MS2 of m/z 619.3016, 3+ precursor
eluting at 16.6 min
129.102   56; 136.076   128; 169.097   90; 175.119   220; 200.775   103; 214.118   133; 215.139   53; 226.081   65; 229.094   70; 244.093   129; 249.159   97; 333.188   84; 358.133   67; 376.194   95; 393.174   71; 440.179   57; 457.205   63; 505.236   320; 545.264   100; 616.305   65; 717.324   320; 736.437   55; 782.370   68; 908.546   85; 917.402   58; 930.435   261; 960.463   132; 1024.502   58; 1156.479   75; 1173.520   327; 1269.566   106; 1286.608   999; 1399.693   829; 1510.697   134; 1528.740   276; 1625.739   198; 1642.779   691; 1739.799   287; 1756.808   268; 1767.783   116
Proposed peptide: VNNEIINEGRPDESNR
Estimated confidence: confident
Modifications: none
Formula: C74H122N26O30
Precursor error: +0.5 ppm
Share of listed intensity explained: 77%
Taxon: Apis mellifera
Measured neutral mass: 1854.883 Da
Fragment annotation:
- 1286.608: y11
- 1399.693: y12
- 1642.779: y14
- 1173.520: y10
- 717.324: y6
- 505.236: y4
- 1739.799: y15-NH3
- 1528.740: y13
- 1756.808: y15
- 930.435: y8
- 175.119: y1
- 1625.739: y14-NH3
- 214.118: b2
- 244.093: int(NE)
- 376.194: y3
- 229.094: int(NN)
- 358.133: int(NNE)
- 226.081: int(NE-H2O)
- 457.205: b4
- 440.179: b4-NH3

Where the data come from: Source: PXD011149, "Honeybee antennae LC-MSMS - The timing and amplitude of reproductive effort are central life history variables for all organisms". The origin of the sample is Apis mellifera. The proteins were cleaved with trypsin. MS used: Q Exactive.